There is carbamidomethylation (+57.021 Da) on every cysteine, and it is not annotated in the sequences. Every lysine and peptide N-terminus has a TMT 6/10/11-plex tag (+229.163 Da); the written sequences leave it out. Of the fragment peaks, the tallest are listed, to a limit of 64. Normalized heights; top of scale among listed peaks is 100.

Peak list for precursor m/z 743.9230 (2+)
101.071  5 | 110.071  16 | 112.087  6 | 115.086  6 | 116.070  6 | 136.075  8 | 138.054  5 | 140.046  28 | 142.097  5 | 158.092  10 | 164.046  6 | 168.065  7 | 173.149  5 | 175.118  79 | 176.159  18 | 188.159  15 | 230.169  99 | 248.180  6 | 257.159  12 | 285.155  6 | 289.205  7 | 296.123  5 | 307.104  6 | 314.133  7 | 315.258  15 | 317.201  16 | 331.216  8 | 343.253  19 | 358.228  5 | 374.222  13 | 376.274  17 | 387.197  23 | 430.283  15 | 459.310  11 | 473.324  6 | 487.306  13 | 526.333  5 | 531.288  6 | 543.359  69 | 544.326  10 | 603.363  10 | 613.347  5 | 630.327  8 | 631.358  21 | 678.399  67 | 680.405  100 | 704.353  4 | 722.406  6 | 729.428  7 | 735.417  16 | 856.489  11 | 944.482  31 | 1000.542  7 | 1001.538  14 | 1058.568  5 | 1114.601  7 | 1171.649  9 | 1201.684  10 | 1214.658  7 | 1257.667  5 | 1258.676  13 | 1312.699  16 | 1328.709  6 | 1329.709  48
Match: SGLGSPTDIGVVR (confidence 99%)
Modifications: only the fixed ones | Chemical formula: C61[13C]4H112N17[15N]O21 | Calculated mass: 1485.8354 Da | Precursor error: -2.7 ppm | Explained intensity: 42% | Protein match: Cilia- and flagella-associated protein 206 (NEMVEDRAFT_v1g5716, A7TBL7) | Organism: Nematostella vectensis | Neutral mass: 1485.831 Da
Annotated peaks:
175.118	y(1)
543.359	y(5)
856.489	y(8)
1000.542	y(10)
317.201	b(1)
374.222	b(2)
487.306	b(3)
544.326	b(4)
631.358	b(5)
944.482	b(8)
158.092	y(1)-NH3
257.159	y(2)-NH3
526.333	y(5)-NH3
613.347	b(5)-H2O
289.205	a(1)
459.310	a(3)
603.363	a(5)
296.123	internal-PTD-H2O
314.133	internal-PTD
112.087	immonium R-NH3
230.169	intact tag

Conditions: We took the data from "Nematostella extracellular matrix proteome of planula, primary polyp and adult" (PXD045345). Organism: Nematostella vectensis. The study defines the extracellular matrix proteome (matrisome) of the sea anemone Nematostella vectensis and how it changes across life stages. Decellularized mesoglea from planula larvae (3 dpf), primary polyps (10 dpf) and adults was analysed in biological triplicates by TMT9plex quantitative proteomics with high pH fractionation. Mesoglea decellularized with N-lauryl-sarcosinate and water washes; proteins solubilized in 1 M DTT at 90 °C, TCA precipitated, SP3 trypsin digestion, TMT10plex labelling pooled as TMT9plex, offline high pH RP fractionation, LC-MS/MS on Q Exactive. Sample details: material: decellularized mesoglea (extracellular matrix). Protease: trypsin. For these measurements the instrument was Q Exactive.